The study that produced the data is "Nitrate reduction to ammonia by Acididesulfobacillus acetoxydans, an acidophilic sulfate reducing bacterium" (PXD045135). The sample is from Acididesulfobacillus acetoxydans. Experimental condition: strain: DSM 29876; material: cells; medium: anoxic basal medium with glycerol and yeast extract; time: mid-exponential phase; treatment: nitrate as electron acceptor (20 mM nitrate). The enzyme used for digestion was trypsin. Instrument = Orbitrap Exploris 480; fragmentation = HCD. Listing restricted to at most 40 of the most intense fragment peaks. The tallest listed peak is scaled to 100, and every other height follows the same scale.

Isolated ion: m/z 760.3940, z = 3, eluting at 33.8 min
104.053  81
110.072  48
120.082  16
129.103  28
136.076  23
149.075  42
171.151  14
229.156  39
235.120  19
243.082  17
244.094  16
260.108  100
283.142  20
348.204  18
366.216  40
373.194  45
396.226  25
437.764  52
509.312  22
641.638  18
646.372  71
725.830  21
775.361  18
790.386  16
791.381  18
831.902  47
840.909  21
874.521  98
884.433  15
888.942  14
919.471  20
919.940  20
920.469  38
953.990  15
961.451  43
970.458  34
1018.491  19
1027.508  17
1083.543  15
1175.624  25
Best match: VVQASGVSAFSAPGSMTVLESVR
P(correct): 60%
Measured neutral mass: 2278.160 Da
Ion assignments:
1175.624,y11
888.942,y18-H2O^2
171.151,a2
104.053,imm(M)
120.082,imm(F)